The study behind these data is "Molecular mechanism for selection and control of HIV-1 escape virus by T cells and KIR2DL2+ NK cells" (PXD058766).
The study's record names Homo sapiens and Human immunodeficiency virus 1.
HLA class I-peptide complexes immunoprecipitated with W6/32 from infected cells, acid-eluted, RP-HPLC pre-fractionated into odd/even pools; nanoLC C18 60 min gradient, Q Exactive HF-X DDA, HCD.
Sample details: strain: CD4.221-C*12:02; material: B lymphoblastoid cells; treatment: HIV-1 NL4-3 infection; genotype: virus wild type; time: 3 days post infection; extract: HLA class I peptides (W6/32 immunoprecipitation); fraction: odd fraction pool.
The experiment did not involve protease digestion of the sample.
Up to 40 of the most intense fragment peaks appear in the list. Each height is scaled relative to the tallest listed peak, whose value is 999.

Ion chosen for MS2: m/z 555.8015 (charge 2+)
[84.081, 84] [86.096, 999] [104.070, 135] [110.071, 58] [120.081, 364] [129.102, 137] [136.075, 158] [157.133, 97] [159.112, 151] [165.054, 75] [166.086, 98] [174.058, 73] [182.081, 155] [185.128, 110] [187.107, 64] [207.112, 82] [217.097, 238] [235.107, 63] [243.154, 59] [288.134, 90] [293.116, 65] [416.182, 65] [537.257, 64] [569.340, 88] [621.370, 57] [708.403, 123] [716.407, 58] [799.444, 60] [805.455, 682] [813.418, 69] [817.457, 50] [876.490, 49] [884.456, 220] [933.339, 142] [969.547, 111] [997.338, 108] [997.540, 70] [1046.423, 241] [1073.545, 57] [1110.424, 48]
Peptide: FSAPSALRVY (prob. 0.99)
Modifications: none; Precursor mass error: +1.4 ppm; Bonds covered: 5 of 9; From protein: Serine/threonine-protein phosphatase 2A regulatory subunit B'' subunit gamma (PPP2R3C, Q969Q6); Residues: 270-279; Organism: Homo sapiens; Neutral mass: 1109.588 Da
Assigned peaks: y1 182.081, y5 621.370, y6 708.403, y7 805.455, y8 876.490, b2 235.107, b2-H2O 217.097, b3-H2O 288.134, b8-NH3 813.418, a2 207.112, internal AL-CO 157.133, internal AL 185.128, L/I immonium 86.096, F immonium 120.081, Y immonium 136.075